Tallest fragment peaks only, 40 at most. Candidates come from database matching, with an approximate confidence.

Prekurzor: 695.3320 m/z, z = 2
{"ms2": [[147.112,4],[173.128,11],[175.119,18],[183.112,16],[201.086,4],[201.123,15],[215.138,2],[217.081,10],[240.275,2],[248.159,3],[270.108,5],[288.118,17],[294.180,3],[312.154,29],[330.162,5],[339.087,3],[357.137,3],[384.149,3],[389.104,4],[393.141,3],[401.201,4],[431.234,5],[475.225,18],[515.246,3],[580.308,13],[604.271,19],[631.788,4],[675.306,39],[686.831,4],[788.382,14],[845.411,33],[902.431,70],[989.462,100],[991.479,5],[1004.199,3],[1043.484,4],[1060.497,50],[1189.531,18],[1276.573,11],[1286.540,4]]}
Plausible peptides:
1) LSEASGGLAENGER, firm, 99%
Monoisotopic mass: 1388.6532 Da | Error: -2.7 ppm | Matched intensity: 88% | Cleavages seen: 11 of 13 | Precursor neutral mass: 1388.649 Da | Residues whose order the peaks leave open: N11-E13
Ion assignments: 173.128 (a(2)) | 175.119 (y(1)) | 183.112 (b(2)-H2O) | 201.086 (int. EA) | 201.123 (b(2)) | 217.081 (int. SE) | 270.108 (int. SEA-H2O) | 288.118 (int. SEA) | 312.154 (b(3)-H2O) | 330.162 (b(3)) | 401.201 (b(4)) | 475.225 (y(4)) | 604.271 (y(5)) | 675.306 (y(6)) | 788.382 (y(7)) | 845.411 (y(8)) | 902.431 (y(9)) | 989.462 (y(10)) | 1043.484 (y(11)-NH3) | 1060.497 (y(11)) | 1189.531 (y(12)) | 1276.573 (y(13))

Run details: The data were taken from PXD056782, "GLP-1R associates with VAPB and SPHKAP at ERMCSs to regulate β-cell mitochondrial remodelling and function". The sample was sourced from Rattus norvegicus. The protein sample was treated with trypsin for digestion. Recorded with HCD fragmentation (instrument: Q Exactive).